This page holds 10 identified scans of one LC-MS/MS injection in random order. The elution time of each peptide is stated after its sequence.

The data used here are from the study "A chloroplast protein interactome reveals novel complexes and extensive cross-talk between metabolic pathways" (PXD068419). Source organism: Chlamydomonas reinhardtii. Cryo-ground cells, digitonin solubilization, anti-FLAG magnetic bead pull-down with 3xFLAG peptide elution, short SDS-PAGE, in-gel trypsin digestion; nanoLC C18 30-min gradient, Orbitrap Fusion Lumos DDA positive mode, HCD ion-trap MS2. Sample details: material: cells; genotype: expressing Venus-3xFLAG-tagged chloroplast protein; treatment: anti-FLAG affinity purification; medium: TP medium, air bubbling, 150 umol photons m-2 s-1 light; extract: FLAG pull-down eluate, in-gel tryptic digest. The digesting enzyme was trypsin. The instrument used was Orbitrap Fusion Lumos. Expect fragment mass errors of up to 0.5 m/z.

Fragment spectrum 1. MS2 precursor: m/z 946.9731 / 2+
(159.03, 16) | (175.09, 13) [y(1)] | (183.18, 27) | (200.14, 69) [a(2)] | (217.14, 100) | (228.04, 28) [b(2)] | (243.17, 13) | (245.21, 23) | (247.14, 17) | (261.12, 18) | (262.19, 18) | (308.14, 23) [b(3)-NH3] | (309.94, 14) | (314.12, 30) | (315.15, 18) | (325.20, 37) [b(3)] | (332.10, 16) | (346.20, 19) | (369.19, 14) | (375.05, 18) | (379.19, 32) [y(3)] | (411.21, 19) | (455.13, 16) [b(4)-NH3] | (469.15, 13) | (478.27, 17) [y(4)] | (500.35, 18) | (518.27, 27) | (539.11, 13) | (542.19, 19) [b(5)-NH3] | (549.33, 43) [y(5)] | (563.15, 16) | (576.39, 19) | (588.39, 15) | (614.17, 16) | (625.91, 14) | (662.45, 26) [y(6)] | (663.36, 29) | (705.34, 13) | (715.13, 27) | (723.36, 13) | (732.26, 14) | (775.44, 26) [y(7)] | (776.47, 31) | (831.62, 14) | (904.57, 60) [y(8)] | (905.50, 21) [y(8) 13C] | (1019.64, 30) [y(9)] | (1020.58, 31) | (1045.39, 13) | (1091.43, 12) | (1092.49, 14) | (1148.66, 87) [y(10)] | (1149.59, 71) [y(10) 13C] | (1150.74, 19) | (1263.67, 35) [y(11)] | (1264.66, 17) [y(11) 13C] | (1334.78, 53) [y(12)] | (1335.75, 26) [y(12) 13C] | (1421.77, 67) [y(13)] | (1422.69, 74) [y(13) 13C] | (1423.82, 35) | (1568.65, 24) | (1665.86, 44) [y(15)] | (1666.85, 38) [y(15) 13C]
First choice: NLPFSADEDELLAVFGR
Probability: 99%
RT: 36.2 min

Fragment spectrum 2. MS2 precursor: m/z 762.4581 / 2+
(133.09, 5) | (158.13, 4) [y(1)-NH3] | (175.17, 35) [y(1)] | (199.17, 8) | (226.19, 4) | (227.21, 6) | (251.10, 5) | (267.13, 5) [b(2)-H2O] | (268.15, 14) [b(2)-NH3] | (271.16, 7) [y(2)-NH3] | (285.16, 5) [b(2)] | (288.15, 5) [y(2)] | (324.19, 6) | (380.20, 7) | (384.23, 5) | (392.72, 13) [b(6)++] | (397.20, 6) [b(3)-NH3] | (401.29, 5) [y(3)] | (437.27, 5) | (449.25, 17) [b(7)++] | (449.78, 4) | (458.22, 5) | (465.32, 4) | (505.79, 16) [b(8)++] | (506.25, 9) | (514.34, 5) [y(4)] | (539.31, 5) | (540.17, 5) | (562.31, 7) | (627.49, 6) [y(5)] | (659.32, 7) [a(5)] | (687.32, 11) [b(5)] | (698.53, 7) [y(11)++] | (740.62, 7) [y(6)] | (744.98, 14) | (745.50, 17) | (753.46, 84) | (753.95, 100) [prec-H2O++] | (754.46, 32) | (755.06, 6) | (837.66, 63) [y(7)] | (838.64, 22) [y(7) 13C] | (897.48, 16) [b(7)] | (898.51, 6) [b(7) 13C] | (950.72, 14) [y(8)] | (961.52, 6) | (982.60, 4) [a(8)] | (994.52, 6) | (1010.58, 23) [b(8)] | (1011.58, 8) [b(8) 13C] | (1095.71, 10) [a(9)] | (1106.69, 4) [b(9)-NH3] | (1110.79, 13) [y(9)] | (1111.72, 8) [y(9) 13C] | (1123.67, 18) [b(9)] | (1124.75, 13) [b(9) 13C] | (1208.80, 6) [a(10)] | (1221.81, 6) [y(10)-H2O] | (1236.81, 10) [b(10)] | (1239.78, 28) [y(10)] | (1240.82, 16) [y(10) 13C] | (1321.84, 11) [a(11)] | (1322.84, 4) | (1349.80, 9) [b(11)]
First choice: QREC[+57.0215]LPLLLILR
Probability: 99%
RT: 33.4 min

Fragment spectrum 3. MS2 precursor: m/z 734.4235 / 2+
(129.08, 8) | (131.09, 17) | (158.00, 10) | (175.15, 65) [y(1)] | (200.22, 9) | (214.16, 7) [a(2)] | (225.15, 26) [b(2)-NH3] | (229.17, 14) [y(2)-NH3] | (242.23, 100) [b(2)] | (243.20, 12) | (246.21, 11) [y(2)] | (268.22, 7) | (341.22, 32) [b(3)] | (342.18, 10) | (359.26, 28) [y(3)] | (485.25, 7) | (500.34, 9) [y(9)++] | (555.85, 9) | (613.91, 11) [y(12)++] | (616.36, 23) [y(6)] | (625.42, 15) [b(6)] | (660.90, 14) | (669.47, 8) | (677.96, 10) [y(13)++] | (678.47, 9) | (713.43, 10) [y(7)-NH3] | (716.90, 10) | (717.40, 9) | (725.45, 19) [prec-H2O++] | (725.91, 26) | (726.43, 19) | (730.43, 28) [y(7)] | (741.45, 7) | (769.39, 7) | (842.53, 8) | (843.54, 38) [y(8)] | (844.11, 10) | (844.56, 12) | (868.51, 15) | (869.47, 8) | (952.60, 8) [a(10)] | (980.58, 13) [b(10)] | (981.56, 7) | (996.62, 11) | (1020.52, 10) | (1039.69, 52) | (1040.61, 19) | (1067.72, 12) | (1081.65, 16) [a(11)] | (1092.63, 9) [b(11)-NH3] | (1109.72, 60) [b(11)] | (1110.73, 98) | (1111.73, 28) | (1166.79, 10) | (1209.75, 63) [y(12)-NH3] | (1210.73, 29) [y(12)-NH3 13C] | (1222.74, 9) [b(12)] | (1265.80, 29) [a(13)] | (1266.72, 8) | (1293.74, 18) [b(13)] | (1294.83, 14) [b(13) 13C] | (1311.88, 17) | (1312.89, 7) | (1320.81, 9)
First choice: IQVAGRLNGAEIAR
Probability: 99%
RT: 24.8 min

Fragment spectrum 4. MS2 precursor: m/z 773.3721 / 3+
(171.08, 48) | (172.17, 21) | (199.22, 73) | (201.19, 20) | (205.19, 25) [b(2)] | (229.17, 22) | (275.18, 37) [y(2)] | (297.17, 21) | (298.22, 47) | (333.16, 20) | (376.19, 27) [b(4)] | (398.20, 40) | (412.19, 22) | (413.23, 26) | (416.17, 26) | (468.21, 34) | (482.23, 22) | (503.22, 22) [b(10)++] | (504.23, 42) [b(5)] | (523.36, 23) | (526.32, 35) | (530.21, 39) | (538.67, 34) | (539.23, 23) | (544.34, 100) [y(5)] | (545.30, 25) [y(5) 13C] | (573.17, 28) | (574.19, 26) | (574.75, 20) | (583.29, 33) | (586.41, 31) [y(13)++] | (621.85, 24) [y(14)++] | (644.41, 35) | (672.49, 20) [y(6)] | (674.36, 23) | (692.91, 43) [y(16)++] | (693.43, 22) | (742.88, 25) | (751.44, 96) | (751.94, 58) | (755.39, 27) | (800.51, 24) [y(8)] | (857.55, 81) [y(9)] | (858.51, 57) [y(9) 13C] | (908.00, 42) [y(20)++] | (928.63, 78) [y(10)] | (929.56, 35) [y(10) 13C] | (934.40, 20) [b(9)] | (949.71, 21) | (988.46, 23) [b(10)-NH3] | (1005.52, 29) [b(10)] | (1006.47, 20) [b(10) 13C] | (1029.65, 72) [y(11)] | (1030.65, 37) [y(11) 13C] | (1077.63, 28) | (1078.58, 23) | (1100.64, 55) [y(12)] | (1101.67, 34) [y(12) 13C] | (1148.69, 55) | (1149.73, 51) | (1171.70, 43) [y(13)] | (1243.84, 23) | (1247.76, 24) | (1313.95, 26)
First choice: FGGNQADDEAAAAATAGGAKPGDKK
Probability: 99%
RT: 23.3 min

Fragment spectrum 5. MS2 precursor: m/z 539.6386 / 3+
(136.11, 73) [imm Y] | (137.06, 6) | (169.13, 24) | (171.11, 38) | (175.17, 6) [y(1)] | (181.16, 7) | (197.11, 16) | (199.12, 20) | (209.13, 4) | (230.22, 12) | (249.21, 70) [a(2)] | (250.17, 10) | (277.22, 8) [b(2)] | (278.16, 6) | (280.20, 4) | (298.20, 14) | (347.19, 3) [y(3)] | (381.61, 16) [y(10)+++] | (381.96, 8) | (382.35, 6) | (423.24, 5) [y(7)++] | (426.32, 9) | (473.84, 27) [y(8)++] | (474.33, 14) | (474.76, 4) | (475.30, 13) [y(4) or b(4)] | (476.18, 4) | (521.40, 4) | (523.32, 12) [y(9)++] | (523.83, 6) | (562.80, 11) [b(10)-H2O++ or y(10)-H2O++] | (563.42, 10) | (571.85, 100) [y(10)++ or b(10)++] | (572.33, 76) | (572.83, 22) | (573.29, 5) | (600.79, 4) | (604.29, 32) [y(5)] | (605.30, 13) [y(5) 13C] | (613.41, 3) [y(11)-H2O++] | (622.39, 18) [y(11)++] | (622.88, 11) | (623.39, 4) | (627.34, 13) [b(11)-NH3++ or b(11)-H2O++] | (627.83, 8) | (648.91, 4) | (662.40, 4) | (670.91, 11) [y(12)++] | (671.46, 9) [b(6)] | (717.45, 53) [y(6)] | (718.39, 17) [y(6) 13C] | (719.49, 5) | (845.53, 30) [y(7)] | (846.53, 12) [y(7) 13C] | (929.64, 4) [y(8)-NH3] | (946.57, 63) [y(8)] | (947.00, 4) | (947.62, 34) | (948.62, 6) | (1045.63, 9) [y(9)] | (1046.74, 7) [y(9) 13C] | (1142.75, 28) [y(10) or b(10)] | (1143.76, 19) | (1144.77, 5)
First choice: YLPTPVTKIEQTAR
Probability: 99%
RT: 26.5 min

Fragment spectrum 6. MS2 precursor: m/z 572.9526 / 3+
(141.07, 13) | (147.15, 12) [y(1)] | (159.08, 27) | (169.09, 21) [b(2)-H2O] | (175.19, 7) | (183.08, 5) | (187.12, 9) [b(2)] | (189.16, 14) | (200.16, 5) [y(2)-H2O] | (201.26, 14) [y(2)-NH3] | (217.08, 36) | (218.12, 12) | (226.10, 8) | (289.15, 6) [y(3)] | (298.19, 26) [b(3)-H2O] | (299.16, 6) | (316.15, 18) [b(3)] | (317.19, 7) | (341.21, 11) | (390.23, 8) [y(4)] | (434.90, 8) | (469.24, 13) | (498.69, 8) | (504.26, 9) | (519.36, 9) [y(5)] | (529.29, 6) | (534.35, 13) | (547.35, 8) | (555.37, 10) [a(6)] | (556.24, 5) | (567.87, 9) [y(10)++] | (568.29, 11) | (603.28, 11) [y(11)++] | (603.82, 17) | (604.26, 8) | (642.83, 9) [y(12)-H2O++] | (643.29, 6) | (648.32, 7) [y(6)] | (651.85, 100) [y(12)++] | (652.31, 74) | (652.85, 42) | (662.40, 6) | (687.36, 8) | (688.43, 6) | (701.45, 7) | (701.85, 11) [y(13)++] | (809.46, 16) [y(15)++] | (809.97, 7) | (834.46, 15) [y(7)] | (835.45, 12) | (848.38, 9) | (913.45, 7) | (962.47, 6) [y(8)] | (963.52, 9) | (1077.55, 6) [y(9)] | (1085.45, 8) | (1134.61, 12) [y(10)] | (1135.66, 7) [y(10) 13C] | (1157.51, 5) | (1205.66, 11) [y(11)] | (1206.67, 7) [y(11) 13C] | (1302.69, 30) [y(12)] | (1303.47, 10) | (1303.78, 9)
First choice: VSEVPAGDKWEETAAK
Probability: 99%
RT: 24.3 min

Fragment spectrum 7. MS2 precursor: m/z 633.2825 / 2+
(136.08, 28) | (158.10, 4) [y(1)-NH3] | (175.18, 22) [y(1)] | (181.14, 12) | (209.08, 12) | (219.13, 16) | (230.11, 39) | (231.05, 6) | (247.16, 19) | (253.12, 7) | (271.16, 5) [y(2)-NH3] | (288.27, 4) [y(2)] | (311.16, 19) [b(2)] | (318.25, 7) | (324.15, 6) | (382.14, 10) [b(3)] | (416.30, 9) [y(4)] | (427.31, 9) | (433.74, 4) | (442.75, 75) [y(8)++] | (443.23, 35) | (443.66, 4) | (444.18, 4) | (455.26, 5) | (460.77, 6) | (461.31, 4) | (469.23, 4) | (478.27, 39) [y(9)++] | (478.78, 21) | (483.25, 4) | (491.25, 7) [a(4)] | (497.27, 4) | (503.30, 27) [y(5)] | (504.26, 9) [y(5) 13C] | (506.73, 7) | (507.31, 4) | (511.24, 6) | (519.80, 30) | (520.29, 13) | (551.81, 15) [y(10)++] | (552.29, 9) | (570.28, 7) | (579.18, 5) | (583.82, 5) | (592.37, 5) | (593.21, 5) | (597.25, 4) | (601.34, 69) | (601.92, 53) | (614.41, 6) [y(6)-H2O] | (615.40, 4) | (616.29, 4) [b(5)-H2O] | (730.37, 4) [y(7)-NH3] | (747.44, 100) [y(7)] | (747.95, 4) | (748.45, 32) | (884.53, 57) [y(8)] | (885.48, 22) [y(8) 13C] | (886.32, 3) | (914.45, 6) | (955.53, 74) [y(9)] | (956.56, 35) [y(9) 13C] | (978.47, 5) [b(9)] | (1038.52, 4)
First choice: YM[+15.9949]AHDESGALR
Probability: 99%
RT: 21.8 min

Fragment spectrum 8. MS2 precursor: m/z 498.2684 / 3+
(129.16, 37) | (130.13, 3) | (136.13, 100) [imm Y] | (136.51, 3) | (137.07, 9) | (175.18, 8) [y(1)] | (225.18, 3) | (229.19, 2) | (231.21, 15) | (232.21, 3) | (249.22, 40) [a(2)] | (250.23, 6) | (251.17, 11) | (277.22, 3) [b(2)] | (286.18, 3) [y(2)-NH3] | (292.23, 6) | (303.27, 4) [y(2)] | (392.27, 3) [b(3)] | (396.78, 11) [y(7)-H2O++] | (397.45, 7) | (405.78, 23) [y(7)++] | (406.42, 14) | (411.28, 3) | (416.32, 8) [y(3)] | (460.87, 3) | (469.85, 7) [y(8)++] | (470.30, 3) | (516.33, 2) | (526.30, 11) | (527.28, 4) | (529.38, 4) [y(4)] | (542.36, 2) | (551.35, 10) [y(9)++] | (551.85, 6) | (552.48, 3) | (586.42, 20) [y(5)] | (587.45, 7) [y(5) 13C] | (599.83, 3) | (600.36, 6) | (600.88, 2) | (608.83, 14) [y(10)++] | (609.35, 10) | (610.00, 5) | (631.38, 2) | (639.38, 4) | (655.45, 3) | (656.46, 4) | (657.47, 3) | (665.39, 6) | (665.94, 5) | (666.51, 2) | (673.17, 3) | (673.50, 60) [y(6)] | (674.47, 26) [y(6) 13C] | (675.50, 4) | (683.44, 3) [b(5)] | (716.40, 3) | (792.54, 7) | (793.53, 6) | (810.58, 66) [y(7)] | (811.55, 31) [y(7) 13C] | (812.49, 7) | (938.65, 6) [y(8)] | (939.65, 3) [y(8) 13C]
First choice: YIDYKHSGLLQR
Probability: 99%
RT: 24.5 min

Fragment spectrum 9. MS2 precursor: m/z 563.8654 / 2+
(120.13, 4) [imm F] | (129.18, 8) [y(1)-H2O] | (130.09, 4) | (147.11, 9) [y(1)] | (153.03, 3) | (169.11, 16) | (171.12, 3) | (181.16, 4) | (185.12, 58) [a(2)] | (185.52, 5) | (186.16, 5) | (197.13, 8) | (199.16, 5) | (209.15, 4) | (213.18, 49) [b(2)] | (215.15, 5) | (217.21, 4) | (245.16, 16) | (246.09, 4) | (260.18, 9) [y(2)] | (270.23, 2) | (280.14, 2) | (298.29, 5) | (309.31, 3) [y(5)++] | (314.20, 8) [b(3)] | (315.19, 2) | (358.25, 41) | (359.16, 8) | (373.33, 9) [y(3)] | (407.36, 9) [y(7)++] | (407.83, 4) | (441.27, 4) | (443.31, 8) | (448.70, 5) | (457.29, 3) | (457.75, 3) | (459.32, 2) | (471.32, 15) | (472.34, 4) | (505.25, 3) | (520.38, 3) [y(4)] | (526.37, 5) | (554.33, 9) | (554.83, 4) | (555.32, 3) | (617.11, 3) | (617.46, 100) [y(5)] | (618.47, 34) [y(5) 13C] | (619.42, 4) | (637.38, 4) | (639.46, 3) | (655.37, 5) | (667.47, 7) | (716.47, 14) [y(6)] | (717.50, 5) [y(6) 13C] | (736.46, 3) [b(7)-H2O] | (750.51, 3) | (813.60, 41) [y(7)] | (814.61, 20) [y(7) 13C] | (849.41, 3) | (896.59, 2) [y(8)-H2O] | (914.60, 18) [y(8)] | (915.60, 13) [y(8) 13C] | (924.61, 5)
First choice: VLTPVPFLLK
Probability: 99%
RT: 33.3 min

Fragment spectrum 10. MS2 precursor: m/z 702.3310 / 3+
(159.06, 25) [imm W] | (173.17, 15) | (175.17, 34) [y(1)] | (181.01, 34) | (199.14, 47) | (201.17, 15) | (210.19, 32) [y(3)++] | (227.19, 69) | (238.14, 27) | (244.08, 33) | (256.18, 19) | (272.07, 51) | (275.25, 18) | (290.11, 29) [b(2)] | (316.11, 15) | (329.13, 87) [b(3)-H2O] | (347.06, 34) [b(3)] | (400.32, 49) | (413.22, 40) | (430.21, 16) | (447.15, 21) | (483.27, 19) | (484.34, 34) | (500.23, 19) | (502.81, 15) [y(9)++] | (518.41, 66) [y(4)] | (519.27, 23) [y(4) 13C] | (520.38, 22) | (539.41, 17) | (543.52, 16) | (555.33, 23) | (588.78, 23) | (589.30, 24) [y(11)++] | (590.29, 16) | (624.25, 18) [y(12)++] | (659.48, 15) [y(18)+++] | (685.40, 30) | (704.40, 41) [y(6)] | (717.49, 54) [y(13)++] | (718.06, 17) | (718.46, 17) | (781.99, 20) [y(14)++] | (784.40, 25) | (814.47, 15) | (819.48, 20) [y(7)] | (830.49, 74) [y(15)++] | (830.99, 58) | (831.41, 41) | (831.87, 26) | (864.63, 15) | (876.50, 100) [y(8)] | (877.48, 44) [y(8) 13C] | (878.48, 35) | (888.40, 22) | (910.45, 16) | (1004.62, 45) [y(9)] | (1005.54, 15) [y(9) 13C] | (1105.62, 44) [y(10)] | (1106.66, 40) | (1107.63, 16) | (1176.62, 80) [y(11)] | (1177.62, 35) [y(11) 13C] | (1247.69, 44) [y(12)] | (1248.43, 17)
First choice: EC[+57.0215]GVPEWAATKGDADVLMR
Probability: 99%
RT: 28.9 min